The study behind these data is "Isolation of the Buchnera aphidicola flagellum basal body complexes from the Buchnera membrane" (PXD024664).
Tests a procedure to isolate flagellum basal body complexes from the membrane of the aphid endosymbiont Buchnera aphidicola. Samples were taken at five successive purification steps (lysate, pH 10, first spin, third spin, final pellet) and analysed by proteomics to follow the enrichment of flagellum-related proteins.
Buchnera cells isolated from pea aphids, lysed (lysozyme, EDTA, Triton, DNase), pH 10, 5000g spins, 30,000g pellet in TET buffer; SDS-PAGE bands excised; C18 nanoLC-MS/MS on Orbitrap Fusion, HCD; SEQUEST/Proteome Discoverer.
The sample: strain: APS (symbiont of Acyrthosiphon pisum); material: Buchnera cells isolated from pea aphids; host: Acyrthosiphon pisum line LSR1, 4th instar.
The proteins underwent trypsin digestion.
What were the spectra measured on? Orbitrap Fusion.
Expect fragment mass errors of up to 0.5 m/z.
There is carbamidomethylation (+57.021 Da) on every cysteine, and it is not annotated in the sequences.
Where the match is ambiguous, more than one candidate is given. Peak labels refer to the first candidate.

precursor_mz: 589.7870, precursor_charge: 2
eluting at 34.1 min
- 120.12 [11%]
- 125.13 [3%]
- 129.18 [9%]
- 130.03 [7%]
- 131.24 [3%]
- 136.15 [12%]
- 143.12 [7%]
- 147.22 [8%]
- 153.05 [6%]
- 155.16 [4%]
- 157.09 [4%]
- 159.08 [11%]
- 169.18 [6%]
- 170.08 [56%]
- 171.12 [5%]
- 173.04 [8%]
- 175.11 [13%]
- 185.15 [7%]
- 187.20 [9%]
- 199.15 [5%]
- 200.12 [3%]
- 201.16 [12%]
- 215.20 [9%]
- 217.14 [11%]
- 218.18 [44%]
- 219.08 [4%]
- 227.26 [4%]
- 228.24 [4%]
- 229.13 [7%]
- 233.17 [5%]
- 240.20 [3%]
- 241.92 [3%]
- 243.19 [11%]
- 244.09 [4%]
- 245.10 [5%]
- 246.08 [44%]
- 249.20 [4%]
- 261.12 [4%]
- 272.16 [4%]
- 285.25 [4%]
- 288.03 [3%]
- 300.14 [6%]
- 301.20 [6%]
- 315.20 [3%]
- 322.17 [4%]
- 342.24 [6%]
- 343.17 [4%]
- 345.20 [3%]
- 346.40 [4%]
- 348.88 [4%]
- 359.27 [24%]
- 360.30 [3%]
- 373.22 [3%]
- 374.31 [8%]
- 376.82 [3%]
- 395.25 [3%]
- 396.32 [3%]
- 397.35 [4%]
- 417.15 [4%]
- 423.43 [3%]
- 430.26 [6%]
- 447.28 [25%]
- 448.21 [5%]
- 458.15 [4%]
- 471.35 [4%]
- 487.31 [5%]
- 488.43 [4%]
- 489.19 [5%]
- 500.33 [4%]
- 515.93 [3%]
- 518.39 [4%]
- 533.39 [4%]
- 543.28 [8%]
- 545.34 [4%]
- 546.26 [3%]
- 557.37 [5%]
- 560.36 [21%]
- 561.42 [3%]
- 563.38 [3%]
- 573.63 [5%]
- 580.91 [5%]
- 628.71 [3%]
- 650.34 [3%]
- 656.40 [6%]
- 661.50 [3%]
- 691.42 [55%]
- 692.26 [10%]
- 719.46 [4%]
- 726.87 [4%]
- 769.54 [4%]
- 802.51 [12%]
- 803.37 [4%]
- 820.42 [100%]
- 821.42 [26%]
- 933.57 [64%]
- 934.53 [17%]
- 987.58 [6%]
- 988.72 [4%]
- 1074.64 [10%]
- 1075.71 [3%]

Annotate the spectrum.
820.42 (y7+), 933.57 (y8+), 691.42 (y6+), 246.08 (b2+ or y2+), 218.18 (a2+), 821.42 (y7+ M+1), 447.28 (y4+), 359.27 (b3+), 560.36 (y5+), 934.53 (y8+ M+1), 175.11 (y1+), 802.51 (y7-H2O+ or b7-NH3+), 692.26 (y6+ M+1), 543.28 (y5-NH3+), 430.26 (y4-NH3+), 448.21 (y4+ M+1), 561.42 (y5+ M+1)

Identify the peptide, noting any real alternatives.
{"NMIEMISNAR": "secure"}

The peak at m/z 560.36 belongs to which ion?
m/z 560.36: y5+, the last 5 residues (ISNAR), charge 1+.